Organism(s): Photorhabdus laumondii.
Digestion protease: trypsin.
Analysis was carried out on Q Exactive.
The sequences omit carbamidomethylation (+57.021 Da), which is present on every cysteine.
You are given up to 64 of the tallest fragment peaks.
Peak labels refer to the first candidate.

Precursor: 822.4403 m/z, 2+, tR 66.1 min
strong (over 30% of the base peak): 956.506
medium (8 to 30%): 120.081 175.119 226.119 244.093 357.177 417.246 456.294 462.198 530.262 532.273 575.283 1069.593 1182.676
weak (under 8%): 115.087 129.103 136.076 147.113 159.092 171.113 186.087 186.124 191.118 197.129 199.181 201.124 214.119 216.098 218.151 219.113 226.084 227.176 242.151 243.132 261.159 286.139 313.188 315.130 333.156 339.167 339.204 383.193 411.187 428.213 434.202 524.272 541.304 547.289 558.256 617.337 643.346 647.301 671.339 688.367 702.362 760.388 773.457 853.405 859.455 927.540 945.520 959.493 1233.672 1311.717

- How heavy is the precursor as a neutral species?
  A neutral mass of 1642.866 Da follows from (m/z − 1.00728) × 2.

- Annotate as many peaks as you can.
    175.119 y1
  417.246 y3
  532.273 y4
  647.301 y5
  760.388 y6
  859.455 y7
  956.506 y8
  1069.593 y9
  1182.676 y10
  1311.717 y11
  219.113 b2
  333.156 b3
  462.198 b4
  575.283 b5
  688.367 b6
  558.256 b5-NH3
  671.339 b6-NH3
  191.118 a2
  434.202 a4
  547.289 a5
  186.087 int(AN)
  197.129 int(PV)
  199.181 int(LL-CO)
  216.098 int(NE-CO)
  226.084 int(NE-H2O)
  227.176 int(LL)
  243.132 int(EL)
  244.093 int(NE)
  315.130 int(ANE)
  339.167 int(NEL-H2O)
  357.177 int(NEL)
  428.213 int(ANEL)
  120.081 imm(F)

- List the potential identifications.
  FANELLPVIDN(+0.98)LER (very strong)

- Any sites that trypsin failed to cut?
  None were missed.